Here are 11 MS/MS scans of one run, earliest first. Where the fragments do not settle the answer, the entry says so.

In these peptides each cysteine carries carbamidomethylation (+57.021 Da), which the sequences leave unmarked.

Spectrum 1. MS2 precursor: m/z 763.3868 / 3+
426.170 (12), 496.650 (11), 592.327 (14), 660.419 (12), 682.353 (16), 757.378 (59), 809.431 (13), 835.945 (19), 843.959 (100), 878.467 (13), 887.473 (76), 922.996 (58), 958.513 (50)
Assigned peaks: {"426.170": "b5-H2O", "757.378": "precursor-H2O^3", "843.959": "y15^2", "878.467": "y16-H2O^2", "887.473": "y16^2", "922.996": "y17^2", "958.513": "y18^2"}
Peptide candidates:
- EDGAAASPSPSSRPASVVQYRR	0.60

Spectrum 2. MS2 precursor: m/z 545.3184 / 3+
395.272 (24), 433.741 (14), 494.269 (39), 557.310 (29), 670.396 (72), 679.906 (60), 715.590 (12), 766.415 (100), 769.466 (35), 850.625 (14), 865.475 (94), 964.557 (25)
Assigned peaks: {"494.269": "y4", "557.310": "b5", "670.396": "b6", "679.906": "y13^2", "766.415": "y7", "769.466": "b7", "865.475": "y8", "964.557": "y9"}
Peptide candidates:
- M(+15.99)KPLALVVGSKPYSK	0.90
Theoretical neutral mass: 1632.9273 Da
Error: +3.7 ppm
Backbone bonds with an ion: 6 of 14
From protein: Peptidyl-prolyl cis-trans isomerase FKBP17-2, chloroplastic (FKBP17-2, Q9LDY5)

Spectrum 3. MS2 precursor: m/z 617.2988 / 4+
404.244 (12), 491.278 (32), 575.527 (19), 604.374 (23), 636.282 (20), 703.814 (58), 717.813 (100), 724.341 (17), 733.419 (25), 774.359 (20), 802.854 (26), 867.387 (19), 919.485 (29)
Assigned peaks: {"404.244": "y3", "491.278": "y4", "604.374": "y5", "636.282": "b12^2", "717.813": "b13^2", "733.419": "y6", "774.359": "b14^2", "802.854": "b15^2", "867.387": "b16^2", "919.485": "y8"}
Peptide candidates:
- KTDSIENSSHDGYLGEELSKEK	0.90
Theoretical neutral mass: 2465.1558 Da
Error: +4.2 ppm
Backbone bonds with an ion: 8 of 21

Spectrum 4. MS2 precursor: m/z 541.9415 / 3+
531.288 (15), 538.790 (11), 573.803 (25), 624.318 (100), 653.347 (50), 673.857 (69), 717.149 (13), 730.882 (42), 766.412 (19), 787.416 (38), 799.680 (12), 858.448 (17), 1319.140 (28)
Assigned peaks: {"573.803": "y10^2", "624.318": "y11^2", "673.857": "y12^2", "730.882": "y13^2"}
Peptide candidates:
- YNVTATLQCAGNRR	0.90
Theoretical neutral mass: 1622.7947 Da
Error: +4.9 ppm
Backbone bonds with an ion: 4 of 13

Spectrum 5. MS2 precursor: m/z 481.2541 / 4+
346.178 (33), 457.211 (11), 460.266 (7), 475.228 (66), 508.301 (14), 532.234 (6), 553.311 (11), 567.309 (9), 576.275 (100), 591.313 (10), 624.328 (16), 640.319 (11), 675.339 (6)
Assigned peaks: {"346.178": "y3", "457.211": "y4-H2O", "475.228": "y4", "567.309": "b9^2", "576.275": "y5", "591.313": "b5", "624.328": "b10^2", "675.339": "y6"}
Peptide candidates:
- DKLSFKEVWNVTEGNR	0.90
Theoretical neutral mass: 1920.9694 Da
Error: +9.3 ppm
Backbone bonds with an ion: 6 of 15
From protein: Probable peroxygenase 3 (PXG3, O22788)

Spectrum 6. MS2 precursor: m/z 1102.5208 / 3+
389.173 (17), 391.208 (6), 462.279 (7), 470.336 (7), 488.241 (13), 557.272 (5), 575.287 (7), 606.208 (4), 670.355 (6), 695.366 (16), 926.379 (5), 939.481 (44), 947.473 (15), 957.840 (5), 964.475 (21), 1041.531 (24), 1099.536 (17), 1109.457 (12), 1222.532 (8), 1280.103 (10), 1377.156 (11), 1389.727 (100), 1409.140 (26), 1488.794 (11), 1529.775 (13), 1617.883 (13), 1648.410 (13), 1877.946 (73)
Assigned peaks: {"470.336": "y4", "695.366": "y11^2", "939.481": "y15^2", "1041.531": "y17^2", "1389.727": "y11", "1488.794": "y12", "1877.946": "y15"}
Peptide candidates:
- YVGGIEEDM(+15.99)VDGFPYEVPEEYRNMPLLK	0.60

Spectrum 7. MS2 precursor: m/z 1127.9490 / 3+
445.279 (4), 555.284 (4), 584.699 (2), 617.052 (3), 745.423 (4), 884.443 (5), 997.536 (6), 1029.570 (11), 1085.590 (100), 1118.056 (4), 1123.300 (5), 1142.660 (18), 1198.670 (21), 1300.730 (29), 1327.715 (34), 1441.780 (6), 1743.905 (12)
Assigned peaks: {"445.279": "y4", "745.423": "b6", "1029.570": "b9", "1085.590": "y10", "1142.660": "b10", "1198.670": "y11", "1300.730": "b12", "1327.715": "y12", "1743.905": "y16"}
Peptide candidates:
- VQIKFEQGVIGTPQLTDSIEIPESVEVLGQK	0.90
Theoretical neutral mass: 3380.8079 Da
Error: +5.1 ppm
Backbone bonds with an ion: 9 of 30

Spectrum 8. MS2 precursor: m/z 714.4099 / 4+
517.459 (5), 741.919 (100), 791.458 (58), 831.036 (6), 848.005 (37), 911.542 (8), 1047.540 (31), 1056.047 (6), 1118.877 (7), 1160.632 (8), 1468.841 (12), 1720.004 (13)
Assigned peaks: {"741.919": "y14^2", "791.458": "y15^2", "848.005": "y16^2", "911.542": "y8", "1047.540": "b9", "1160.632": "b10", "1468.841": "b14-H2O"}
Peptide candidates:
- LSFKDIDEVILVGGSTRIPAVQELVR	0.60

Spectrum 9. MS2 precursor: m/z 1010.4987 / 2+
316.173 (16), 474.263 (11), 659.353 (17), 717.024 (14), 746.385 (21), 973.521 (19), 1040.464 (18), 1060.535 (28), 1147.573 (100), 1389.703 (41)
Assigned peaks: {"316.173": "b3", "659.353": "y6", "746.385": "y7", "973.521": "y9", "1060.535": "y10", "1147.573": "y11", "1389.703": "y13"}
Peptide candidates:
- MALWEEISSNLSAEGINR	0.90
Theoretical neutral mass: 2018.9731 Da
Error: +4.8 ppm
Backbone bonds with an ion: 7 of 17

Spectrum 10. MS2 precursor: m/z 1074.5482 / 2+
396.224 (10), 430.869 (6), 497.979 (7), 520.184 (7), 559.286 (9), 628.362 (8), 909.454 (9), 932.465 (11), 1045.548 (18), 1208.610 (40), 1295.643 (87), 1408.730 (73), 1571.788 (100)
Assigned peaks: {"396.224": "b5-H2O", "559.286": "b6-H2O", "932.465": "y8", "1045.548": "y9", "1208.610": "y10", "1295.643": "y11", "1408.730": "y12", "1571.788": "y13"}
Peptide candidates:
- SVGGLYYLSYLDNNMLLGR	0.90
Theoretical neutral mass: 2147.0721 Da
Error: +4.5 ppm
Backbone bonds with an ion: 6 of 18

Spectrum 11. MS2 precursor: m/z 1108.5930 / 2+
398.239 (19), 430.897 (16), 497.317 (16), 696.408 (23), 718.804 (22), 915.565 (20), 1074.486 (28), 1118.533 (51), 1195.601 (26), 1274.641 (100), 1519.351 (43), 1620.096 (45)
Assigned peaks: {"398.239": "b4", "497.317": "b5", "696.408": "b7", "1118.533": "y10", "1274.641": "y12"}
Peptide candidates:
- LVQGVQAFVGVGGEWLNDLSK	0.90
Theoretical neutral mass: 2215.1637 Da
Error: +3.5 ppm
Backbone bonds with an ion: 5 of 20

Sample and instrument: This sample is of Arabidopsis thaliana origin. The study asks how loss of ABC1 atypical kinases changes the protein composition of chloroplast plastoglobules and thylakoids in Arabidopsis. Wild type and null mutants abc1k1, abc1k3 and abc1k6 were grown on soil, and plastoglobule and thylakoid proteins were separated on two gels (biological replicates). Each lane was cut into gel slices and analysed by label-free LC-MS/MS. Sample details: strain: Col-0; time: 2.5 weeks growth; medium: soil, 16 hour photoperiod. Cleavage enzyme: trypsin. These spectra were measured on Q Exactive.